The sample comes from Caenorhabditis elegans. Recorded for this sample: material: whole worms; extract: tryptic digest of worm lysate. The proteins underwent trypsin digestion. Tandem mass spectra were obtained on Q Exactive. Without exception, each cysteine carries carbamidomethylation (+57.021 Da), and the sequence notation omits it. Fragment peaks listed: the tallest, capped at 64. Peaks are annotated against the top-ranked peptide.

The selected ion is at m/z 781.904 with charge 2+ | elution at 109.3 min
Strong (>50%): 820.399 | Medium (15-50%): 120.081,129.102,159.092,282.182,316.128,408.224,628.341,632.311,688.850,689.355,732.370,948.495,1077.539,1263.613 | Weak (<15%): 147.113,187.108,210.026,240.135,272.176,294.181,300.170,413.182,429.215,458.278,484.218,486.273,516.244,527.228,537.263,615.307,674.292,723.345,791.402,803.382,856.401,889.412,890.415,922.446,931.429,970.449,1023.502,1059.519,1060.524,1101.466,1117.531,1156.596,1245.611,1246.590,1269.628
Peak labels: {"y1 +K": 147.113, "y2 +F": 294.181, "y3 +N": 408.224, "y4 +E": 537.263, "y5 +W": 723.345, "y6 +P": 820.399, "y7 +K": 948.495, "y8 +E": 1077.539, "y9 +W": 1263.613, "y9^2": 632.311, "y10^2 +I": 688.850, "y11^2 +S": 732.370, "b2 +VS": 187.108, "b4 +IW": 486.273, "b10": 1269.628, "y1-H2O": 129.102, "y8-H2O": 1059.519, "y9-H2O": 1245.611, "y9-NH3": 1246.590, "b3-H2O": 282.182, "a4": 458.278, "internal IW-CO": 272.176, "internal IW": 300.170, "internal WE": 316.128, "internal PWE": 413.182, "internal IWE": 429.215, "internal SIWE": 516.244, "internal PWEN": 527.228, "internal PWENF": 674.292, "immonium F": 120.081, "immonium W": 159.092, "y10^2 isotope": 689.355, "y8-H2O isotope": 1060.524}
Peptide candidates:
1. VSIWEKPWENFK [firm]
Modifications: none
Chemical formula: C76H107N17O19
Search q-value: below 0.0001
Protein's organism: Caenorhabditis elegans
Measured neutral mass: 1561.793 Da
Order not fixed by the main ion series: none